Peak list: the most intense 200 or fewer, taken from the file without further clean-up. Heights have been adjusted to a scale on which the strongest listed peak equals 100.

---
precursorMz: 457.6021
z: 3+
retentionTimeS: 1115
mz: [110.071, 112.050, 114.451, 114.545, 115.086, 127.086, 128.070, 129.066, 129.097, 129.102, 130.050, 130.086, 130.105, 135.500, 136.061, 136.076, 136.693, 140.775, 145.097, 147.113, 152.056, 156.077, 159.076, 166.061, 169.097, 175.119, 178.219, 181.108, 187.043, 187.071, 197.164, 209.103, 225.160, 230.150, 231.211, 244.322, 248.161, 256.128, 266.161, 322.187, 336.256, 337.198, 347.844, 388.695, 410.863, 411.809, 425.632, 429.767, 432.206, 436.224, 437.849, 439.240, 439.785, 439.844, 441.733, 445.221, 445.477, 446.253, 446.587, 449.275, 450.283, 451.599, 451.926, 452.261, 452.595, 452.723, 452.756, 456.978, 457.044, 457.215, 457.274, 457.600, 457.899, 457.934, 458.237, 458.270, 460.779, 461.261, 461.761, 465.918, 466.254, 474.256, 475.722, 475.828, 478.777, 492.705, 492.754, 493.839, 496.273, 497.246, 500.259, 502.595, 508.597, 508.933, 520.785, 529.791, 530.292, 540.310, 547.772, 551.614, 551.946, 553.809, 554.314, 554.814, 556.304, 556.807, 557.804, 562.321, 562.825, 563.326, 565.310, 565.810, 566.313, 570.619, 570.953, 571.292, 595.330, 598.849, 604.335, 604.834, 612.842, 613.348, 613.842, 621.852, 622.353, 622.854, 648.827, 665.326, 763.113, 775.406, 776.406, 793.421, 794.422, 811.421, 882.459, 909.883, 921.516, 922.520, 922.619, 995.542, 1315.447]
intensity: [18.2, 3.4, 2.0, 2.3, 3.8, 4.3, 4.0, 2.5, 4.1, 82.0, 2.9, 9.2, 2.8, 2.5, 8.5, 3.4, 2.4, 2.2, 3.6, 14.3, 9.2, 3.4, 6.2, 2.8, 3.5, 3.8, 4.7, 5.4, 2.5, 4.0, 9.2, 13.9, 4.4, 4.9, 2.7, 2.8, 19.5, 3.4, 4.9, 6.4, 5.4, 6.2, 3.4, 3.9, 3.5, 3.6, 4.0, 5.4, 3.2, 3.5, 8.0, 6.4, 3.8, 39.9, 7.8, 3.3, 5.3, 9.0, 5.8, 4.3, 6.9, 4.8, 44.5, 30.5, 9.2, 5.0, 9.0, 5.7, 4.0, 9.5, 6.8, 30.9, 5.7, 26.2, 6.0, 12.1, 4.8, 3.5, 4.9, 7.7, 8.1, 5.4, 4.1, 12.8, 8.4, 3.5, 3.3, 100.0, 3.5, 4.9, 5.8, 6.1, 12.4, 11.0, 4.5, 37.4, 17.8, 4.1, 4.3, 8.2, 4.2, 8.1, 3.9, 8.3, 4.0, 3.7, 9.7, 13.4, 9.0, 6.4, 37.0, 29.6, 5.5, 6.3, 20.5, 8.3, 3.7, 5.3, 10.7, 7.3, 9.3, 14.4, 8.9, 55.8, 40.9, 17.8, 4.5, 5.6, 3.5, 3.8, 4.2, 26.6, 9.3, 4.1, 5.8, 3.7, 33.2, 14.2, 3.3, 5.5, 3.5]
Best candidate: KLAHKYRPETK
Certainty: confident
Modifications: none; Theoretical neutral mass: 1369.7830 Da; Precursor mass error: +1.1 ppm; Share of listed intensity explained: 56%; Backbone bonds with an ion: 8 of 10; Order not fixed by the main ion series: Y6-R7, P8-E9
Assigned peaks: 110.071 immonium H | 129.102 y1-H2O | 130.086 y1-NH3 | 130.105 y1-H2O iso1 | 136.076 immonium Y | 147.113 y1 | 181.108 int(AH-CO) | 209.103 int(AH) | 225.160 b2-NH3 | 230.150 y2-H2O | 248.161 y2 | 266.161 int(HK) | 322.187 int(LAH) | 337.198 int(AHK) | 449.275 b7(2+) | 450.283 b4 | 451.599 parent-H2O(3+) | 451.926 parent-NH3(3+) | 452.261 parent-NH3(3+) iso1 | 452.595 parent-NH3(3+) iso2 | 457.600 parent(3+) | 457.934 parent(3+) iso1 | 458.270 parent(3+) iso2 | 461.261 y7(2+) | 474.256 y4 | 500.259 int(AHKY) | 520.785 y8-H2O(2+) | 529.791 y8(2+) | 530.292 y8(2+) iso1 | 553.809 b9-NH3(2+) | 554.314 b9-NH3(2+) iso1 | 556.304 y9-H2O(2+) | 556.807 y9-H2O(2+) iso1 | 562.321 b9(2+) | 562.825 b9(2+) iso1 | 563.326 b9(2+) iso2 | 565.310 y9(2+) | 565.810 y9(2+) iso1 | 566.313 y9(2+) iso2 | 604.335 b10-NH3(2+) | 604.834 b10-NH3(2+) iso1 | 612.842 b10(2+) | 621.852 y10(2+) | 622.353 y10(2+) iso1 | 622.854 y10(2+) iso2 | 775.406 y6-H2O | 793.421 y6 | 794.422 y6 iso1 | 921.516 y7 | 922.520 y7 iso1

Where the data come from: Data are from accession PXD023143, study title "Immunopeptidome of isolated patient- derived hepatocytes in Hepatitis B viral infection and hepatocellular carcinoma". The sample was taken from Homo sapiens. Conditions of this sample: extract: HLA-I bound peptides (immunoprecipitation). Take into account that no protease digestion was applied to these peptides. Note that the data were acquired on Orbitrap Fusion Lumos with HCD fragmentation.